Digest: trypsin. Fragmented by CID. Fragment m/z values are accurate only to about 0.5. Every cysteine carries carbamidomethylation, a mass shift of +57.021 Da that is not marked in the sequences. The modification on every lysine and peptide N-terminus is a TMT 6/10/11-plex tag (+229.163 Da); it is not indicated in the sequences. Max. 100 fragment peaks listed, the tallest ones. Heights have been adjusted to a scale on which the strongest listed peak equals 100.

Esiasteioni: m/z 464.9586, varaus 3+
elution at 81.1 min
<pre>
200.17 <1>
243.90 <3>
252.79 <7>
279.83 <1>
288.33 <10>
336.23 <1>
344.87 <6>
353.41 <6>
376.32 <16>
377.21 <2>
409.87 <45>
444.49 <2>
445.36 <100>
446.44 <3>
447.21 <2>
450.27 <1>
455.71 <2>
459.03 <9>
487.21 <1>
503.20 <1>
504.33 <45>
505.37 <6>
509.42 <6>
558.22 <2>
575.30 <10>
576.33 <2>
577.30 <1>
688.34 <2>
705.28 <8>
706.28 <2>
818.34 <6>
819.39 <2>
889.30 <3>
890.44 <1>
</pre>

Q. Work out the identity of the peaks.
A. y_2 2+ (252.79); y_3 2+ (288.33); y_4 2+ (344.87); b_4 2+ (353.41); y_1 (376.32); y_1 isotope (377.21); b_5 2+ (409.87); b_6 2+ (445.36); prec-H2O 3+ (459.03); y_2 (504.33); y_2 isotope (505.37); b_7 2+ (509.42); y_3 (575.30); y_3 isotope (576.33); b_4 (705.28); b_4 isotope (706.28); b_5 (818.34); b_5 isotope (819.39); b_6 (889.30); b_6 isotope (890.44)

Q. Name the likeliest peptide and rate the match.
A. ALYQLAQK
Posterior probability: 99%
Other candidates: none